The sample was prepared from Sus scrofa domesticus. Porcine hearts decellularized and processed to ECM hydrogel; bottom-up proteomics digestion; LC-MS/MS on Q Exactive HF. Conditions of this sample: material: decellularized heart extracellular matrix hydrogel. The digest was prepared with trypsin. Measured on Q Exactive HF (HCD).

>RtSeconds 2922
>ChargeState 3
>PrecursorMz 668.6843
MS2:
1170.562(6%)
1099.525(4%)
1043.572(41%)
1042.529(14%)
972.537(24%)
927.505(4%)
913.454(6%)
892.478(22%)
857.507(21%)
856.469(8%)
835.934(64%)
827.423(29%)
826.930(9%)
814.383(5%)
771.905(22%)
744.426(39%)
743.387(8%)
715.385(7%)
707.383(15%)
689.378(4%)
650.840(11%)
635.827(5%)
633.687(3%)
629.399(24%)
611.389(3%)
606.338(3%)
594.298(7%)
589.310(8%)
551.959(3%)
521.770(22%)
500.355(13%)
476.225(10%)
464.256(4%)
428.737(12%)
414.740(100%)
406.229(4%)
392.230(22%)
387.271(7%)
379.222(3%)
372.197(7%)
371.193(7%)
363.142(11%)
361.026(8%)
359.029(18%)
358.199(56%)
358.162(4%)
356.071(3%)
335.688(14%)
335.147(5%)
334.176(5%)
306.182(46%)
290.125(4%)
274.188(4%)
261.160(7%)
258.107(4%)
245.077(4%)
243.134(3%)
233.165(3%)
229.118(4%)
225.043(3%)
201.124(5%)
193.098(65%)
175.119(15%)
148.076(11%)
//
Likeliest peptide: [+57.0215]-YLQELLAWVEENQRR
How sure: fair
Ion assignments: a1 = 193.098 | y13²⁺ = 835.934 | a2 = 306.182 | y13-NH3²⁺ = 827.423 | y12²⁺ = 771.905 | y14²⁺ = 892.478 | y1 = 175.119 | y11²⁺ = 707.383 | y10²⁺ = 650.840 | y13-H2O²⁺ = 826.930 | y9²⁺ = 594.298 | int LQE = 371.193 | y9-NH3 = 1170.562 | y7-NH3 = 913.454 | y6-NH3 = 814.383 | b2 = 334.176 | y8-NH3 = 1099.525 | int VEE = 358.162